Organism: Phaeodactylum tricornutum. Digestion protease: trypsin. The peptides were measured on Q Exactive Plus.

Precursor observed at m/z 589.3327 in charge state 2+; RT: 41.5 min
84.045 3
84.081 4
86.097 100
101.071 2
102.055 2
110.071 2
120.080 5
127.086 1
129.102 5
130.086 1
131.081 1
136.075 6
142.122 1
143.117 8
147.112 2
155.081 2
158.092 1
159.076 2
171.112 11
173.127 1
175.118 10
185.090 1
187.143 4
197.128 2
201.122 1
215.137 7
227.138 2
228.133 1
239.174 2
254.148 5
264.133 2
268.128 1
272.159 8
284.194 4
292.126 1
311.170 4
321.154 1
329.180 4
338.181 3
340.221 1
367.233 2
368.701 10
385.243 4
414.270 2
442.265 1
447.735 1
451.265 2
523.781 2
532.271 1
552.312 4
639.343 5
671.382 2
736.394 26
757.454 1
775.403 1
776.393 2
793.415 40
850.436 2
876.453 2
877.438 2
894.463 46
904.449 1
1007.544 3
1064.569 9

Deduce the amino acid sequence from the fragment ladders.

The precursor is at m/z 589.3327, its charge is 2+, and its neutral mass is 1176.651 Da.

y ladder, read from the C-terminal end, beginning with water plus a proton (19.018):
y1 175.118: +156.100 = R
y2 338.181: +163.063 = Y
y3 451.265: +113.084 = L/I
y4 552.312: +101.047 = T
y5 639.343: +87.031 = S
y6 736.394: +97.051 = P
y7 793.415: +57.021 = G
y8 894.463: +101.048 = T
y9 1007.544: +113.081 = L/I
y10 1064.569: +57.025 = G
From: last y ion; to: whole peptide (MH+); difference: 113.09 = L/I

Stepping through the b ions from the N-terminus, beginning from a proton (1.007):
b2 171.112: +170.105 = possibly A + V, or G + L/I
b3 284.194: +113.082 = L/I
b4 385.243: +101.049 = T
b5 442.265: +57.022 = G

The peptide matched here is LGITGPSTIYR; its mass is calculated as 1176.650 Da. Note that the steps do not separate L from I.

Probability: 0.99
Fragment annotation:
immonium L/I: 86.10
internal GP-CO: 127.09
internal TG-CO: 131.08
immonium Y: 136.08
a2: 143.12
internal GP: 155.08
y1-NH3: 158.09
internal TG: 159.08
b2: 171.11
y1: 175.12
internal PS: 185.09
internal IT-CO: 187.14
internal IT-H2O: 197.13
internal IT: 215.14
internal GIT-H2O: 254.15
internal GIT: 272.16
b3: 284.19
y5-H2O(2+): 311.17
y2-NH3: 321.15
internal GITG: 329.18
y2: 338.18
b4-H2O: 367.23
y6(2+): 368.70
b4: 385.24
a5: 414.27
b5: 442.27
y8(2+): 447.74
y3: 451.27
y10-H2O(2+): 523.78
y4: 552.31
y5: 639.34
y6: 736.39
y7-H2O: 775.40
y7-NH3: 776.39
y7: 793.42
y8-H2O: 876.45
y8-NH3: 877.44
y8: 894.46
y9: 1007.54
y10: 1064.57